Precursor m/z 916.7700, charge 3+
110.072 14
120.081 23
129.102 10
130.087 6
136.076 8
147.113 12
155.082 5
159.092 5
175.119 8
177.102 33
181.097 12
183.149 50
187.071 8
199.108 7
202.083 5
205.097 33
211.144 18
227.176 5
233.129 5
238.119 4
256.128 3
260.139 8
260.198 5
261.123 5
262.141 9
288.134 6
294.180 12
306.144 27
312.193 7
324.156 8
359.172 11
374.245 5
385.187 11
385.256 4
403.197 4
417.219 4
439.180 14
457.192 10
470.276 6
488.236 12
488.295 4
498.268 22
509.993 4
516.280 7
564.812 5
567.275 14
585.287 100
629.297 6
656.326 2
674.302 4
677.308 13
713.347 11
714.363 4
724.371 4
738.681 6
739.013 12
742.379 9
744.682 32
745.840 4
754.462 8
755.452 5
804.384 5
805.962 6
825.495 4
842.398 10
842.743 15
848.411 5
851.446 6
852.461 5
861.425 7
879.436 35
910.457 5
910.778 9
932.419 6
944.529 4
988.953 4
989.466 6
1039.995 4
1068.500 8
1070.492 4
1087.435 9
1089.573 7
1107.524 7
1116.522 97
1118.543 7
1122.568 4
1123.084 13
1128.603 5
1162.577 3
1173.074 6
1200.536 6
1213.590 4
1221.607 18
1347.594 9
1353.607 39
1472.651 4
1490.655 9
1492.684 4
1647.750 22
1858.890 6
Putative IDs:
1. GFTPIPGTIEMLHPWNNEGAPPEDK via the M+1 peak | 90%
Mods: none
Chemical formula: C124H183N31O38S
Backbone bonds with an ion: 15 of 24
Species: Homo sapiens
Neutral mass: 2747.288 Da (M+1 peak)
Stretches of unproven order: G1-F2, P6-T8, E10-L12, P14-N17, P22-E23
Peak labels: 147.113 = y1, 262.141 = y2, 488.236 = y4, 585.287 = y5, 656.326 = y6, 713.347 = y7, 842.398 = y8, 1353.607 = y12, 677.308 = y12++, 1490.655 = y13, 745.840 = y13++, 932.419 = y16++, 988.953 = y17++, 1116.522 = y20++, 1173.074 = y21++, 848.411 = y23+++, 205.097 = b2, 306.144 = b3, 403.197 = b4, 516.280 = b5, 129.102 = y1-H2O, 130.087 = y1-NH3, 567.275 = y5-H2O, 1472.651 = y13-H2O, 1107.524 = y20-H2O++, 288.134 = b3-H2O, 385.187 = b4-H2O, 498.268 = b5-H2O, 177.102 = a2, 155.082 = internal PG, 181.097 = internal TP-H2O, 183.149 = internal PI-CO, 187.071 = internal EG, 199.108 = internal TP, 211.144 = internal PI, 238.119 = internal PGT-H2O, 256.128 = internal PGT, 294.180 = internal TPI-H2O, 312.193 = internal TPI, 324.156 = internal PPE, 439.180 = internal PPED, 629.297 = internal PGTIEM, 110.072 = imm. H, 120.081 = imm. F, 159.092 = imm. W

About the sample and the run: Biological source: Homo sapiens. The protein sample was treated with trypsin for digestion. Peptides were fragmented with HCD.